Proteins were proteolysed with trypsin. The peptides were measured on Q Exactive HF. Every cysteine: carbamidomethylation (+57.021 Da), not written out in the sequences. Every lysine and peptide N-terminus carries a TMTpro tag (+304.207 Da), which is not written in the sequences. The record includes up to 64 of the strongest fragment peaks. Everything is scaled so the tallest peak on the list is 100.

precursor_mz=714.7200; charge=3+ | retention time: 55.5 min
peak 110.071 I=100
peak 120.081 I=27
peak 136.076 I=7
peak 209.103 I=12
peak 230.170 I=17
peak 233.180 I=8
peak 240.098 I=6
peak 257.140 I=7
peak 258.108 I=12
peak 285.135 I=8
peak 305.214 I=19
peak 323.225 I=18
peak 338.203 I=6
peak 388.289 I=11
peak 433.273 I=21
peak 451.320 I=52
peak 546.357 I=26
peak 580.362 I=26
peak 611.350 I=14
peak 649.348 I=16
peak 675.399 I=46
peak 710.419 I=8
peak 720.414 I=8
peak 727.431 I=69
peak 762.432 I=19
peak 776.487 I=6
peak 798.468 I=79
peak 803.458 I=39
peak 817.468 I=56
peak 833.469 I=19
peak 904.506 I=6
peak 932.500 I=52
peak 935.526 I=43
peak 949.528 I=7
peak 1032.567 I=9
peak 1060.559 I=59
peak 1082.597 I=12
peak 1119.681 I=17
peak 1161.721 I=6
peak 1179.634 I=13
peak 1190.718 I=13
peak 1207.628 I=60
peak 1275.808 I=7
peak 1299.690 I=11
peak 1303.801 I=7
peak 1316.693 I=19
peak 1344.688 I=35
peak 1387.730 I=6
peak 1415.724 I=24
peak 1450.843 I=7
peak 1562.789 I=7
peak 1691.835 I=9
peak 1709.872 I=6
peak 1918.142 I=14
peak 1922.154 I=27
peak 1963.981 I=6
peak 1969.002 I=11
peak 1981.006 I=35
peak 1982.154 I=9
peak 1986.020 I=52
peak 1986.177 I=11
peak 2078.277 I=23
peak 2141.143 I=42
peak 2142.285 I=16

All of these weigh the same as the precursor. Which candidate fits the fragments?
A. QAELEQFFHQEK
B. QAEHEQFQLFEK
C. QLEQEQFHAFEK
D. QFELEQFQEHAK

Choose C, QLEQEQFHAFEK.

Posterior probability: 99%
Ion assignments: 110.071 imm(H); 798.468 y4; 727.431 y3; 1207.628 b7; 1060.559 b6; 451.320 y1; 932.500 b5; 675.399 b3; 935.526 y5; 803.458 b4; 1344.688 b8; 120.081 imm(F); 580.362 y2; 546.357 b2; 1415.724 b9; 433.273 b1; 1316.693 a8; 305.214 tag ion; 1179.634 a7; 258.108 int EQ; 209.103 int HA; 1082.597 y6; 1032.567 a6; 1691.835 b11; 285.135 int FH; 257.140 int FH-CO; 1562.789 b10; 240.098 int EQ-H2O; 904.506 a5; 1387.730 a9; 1709.872 y11